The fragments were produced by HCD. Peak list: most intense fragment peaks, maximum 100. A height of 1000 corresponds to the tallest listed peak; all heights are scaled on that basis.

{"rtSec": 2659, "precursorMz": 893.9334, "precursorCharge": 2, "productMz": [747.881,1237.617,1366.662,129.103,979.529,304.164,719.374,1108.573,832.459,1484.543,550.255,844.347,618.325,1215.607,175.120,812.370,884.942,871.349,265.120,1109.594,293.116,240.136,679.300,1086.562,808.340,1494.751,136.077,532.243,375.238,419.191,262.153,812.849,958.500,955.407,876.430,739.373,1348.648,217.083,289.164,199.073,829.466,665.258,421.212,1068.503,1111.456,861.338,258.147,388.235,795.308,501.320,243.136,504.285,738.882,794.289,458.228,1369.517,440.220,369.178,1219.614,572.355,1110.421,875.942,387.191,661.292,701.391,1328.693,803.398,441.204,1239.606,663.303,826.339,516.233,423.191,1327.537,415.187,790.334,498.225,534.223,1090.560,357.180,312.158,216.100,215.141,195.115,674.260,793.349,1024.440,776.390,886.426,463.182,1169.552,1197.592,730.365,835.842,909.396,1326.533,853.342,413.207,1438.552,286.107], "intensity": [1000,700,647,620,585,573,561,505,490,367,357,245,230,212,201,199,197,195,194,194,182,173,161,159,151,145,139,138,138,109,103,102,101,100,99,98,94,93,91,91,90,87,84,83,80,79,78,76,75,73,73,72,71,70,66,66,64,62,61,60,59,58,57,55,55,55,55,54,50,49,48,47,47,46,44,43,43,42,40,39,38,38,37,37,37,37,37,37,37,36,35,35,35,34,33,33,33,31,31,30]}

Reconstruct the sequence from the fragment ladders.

The neutral mass of the precursor (m/z 893.9334, 2+) is 1785.852 Da.

Series: y; read from: C-terminus; start: water plus a proton (19.018):
y1 175.120: +156.102 = R
y2 262.153: +87.033 = S
y3 375.238: +113.085 = L/I
y4 504.285: +129.047 = E
y5 618.325: +114.040 = N
y6 719.374: +101.049 = T
y7 832.459: +113.085 = L/I
y8 979.529: +147.070 = F
y9 1108.573: +129.044 = E
y10 1237.617: +129.044 = E
y11 1366.662: +129.045 = E
y12 1494.751: +128.089 = K
How far from the last y ion to MH+? 292.11 = a gap consistent with E + Y

b ions: N-terminus first, starting mass one proton (1.007):
b2 293.116: +292.109 = a gap consistent with E + Y
b3 421.212: +128.096 = K
b4 550.255: +129.043 = E
b5 679.300: +129.045 = E
b6 808.340: +129.040 = E
b7 955.407: +147.067 = F
b8 1068.503: +113.096 = L/I
b9 1169.552: +101.049 = T

Reading, N- to C-terminus: [292.109 Da]KEEEFLTNELSR (unresolved stretches are given as masses). Any L could be I.

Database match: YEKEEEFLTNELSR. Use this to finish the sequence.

Gap 292.109 -> YE (292.106)
The whole peptide comes to 1785.842 Da, against 1785.852 measured.

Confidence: 99%
Assigned peaks:
* 175.120 = y1
* 262.153 = y2
* 375.238 = y3
* 504.285 = y4
* 618.325 = y5
* 719.374 = y6
* 832.459 = y7
* 979.529 = y8
* 1108.573 = y9
* 1237.617 = y10
* 1366.662 = y11
* 1494.751 = y12
* 747.881 = y12 2+
* 293.116 = b2
* 421.212 = b3
* 550.255 = b4
* 679.300 = b5
* 808.340 = b6
* 955.407 = b7
* 1068.503 = b8
* 1169.552 = b9
* 1090.560 = y9-H2O
* 1219.614 = y10-H2O
* 1348.648 = y11-H2O
* 738.882 = y12-H2O 2+
* 739.373 = y12-NH3 2+
* 803.398 = y13-H2O 2+
* 532.243 = b4-H2O
* 661.292 = b5-H2O
* 790.334 = b6-H2O
* 265.120 = a2
* 215.141 = internal-LT
* 216.100 = internal-TN
* 240.136 = internal-EK-H2O
* 258.147 = internal-EK
* 369.178 = internal-EKE-H2O
* 387.191 = internal-EKE
* 516.233 = internal-EKEE
* 136.077 = Y immonium
Probable second peptide in the scan: LENTLEQEQEALVNR, charge 2, m/z 893.46; its peaks: b2 243.136, y2 289.164, b3 357.180, y3 388.235, b4 458.228, y4 501.320, y5 572.355, y8 958.500, y9 1086.562, y10 1215.607, y11 1328.693